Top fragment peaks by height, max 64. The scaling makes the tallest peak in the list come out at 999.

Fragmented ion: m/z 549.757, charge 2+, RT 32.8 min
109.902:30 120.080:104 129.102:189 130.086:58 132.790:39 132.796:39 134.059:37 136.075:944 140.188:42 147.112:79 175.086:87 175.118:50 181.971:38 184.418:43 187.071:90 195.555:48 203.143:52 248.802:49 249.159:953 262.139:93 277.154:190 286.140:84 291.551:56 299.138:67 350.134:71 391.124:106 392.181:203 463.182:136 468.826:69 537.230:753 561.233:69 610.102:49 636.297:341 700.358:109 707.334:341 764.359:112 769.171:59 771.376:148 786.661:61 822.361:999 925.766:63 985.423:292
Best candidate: LYDAVGW[Dioxidation]DK, 0.90
Modified residues: dioxidation on W7
Chemical formula: C50H71N11O17
Explained intensity: 80%
Bonds covered: 7 of 8
Protein match: Cytochrome c, class I (Fjoh_1634, A5FJF1)
Location: 325-333
Measured neutral mass: 1097.499 Da
Stretches of unproven order: G6-W7
Peak labels:
109.902 30 unassigned
120.080 104 unassigned
129.102 189 y1-H2O
130.086 58 y1-NH3
132.790 39 unassigned
132.796 39 unassigned
134.059 37 unassigned
136.075 944 Y immonium
140.188 42 unassigned
147.112 79 y1
175.086 87 unassigned
175.118 50 unassigned
181.971 38 unassigned
184.418 43 unassigned
187.071 90 DA internal
195.555 48 unassigned
203.143 52 unassigned
248.802 49 unassigned
249.159 953 a2
262.139 93 y2
277.154 190 b2
286.140 84 DAV internal
291.551 56 unassigned
299.138 67 unassigned
350.134 71 YDA internal
391.124 106 GW[Dioxidation]D internal
392.181 203 b3
463.182 136 y3-NH3
468.826 69 unassigned
537.230 753 y4
561.233 69 unassigned
610.102 49 unassigned
636.297 341 y5
700.358 109 unassigned
707.334 341 y6
764.359 112 unassigned
769.171 59 unassigned
771.376 148 unassigned
786.661 61 unassigned
822.361 999 y7
925.766 63 unassigned
985.423 292 y8

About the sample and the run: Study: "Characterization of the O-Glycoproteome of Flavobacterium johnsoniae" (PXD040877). Sample origin: Flavobacterium johnsoniae UW101. Peptides were produced with trypsin as the protease. The experiment used Orbitrap Fusion Lumos as its mass spectrometer.